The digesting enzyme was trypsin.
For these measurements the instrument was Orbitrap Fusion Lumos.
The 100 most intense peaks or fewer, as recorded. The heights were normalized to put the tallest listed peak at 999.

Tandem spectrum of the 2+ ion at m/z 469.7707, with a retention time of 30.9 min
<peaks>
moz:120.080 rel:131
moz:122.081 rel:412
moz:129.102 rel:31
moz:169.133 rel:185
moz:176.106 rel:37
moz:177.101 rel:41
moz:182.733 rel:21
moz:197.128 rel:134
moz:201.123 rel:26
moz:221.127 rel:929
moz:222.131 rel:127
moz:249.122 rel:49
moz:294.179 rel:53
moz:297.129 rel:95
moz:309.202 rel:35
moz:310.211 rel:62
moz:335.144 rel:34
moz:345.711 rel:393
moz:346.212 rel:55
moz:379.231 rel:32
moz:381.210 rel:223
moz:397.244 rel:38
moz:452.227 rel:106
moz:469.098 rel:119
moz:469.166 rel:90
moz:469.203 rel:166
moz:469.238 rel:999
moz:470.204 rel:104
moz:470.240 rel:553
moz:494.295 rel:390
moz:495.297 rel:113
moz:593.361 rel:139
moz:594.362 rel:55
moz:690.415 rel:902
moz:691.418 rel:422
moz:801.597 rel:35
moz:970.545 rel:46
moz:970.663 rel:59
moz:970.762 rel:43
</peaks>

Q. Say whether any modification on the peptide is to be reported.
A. Nope.

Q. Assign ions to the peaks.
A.
294.18 → y2
381.21 → y3
494.30 → y4
593.36 → y5
690.42 → y6
345.71 → y6++
249.12 → b2
129.10 → y1-H2O
221.13 → a2
169.13 → int PV-CO
197.13 → int PV
201.12 → int LS
310.21 → int PVL
397.24 → int PVLS
120.08 → imm(F)
222.13 → a2 iso1
346.21 → y6++ iso1
495.30 → y4 iso1
594.36 → y5 iso1
691.42 → y6 iso1

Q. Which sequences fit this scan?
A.
1. TFPVLSFK, very high

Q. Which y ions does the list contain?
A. y2, y3, y4, y5 and y6.

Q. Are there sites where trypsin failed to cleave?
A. Zero missed sites.

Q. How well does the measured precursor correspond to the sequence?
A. By calculation the m/z is 469.7709, which means an error of -0.5 ppm.